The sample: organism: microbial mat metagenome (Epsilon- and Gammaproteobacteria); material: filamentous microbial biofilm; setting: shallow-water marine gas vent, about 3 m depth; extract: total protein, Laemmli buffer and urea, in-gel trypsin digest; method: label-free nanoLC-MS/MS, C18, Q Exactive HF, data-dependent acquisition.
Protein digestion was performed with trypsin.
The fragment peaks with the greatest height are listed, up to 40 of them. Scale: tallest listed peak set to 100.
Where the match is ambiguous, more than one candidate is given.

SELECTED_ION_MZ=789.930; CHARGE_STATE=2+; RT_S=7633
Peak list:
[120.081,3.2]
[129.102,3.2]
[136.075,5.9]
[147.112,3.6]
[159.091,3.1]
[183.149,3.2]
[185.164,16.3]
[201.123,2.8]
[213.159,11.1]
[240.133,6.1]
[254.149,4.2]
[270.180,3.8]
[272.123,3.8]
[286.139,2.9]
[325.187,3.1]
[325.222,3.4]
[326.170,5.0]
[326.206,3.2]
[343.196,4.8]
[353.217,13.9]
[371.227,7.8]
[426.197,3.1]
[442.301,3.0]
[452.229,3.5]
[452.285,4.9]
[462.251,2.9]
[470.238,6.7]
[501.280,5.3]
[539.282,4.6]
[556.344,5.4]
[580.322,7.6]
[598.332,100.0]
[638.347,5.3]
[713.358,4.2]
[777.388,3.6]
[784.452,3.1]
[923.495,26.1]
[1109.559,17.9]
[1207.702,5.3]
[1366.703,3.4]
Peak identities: y1 147.112 | y4 501.280 | y5 598.332 | y6 713.358 | y8 923.495 | y8^2 462.251 | y10 1109.559 | y13 1366.703 | b2 213.159 | b3 270.180 | b4 371.227 | y1-H2O 129.102 | b4-H2O 353.217 | b5-H2O 452.285 | b7-H2O 638.347 | a2 185.164 | int. TV 201.123 | int. VGE 286.139 | int. PID 326.170 | int. PPAW 452.229 | immonium W 159.091
Ranked matches:
1. VLGTVGEPIDPPAWK (very high, 99%)
Calculated monoisotopic mass: 1577.8453 Da
Explained intensity: 75%
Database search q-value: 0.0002
Measured neutral mass: 1577.845 Da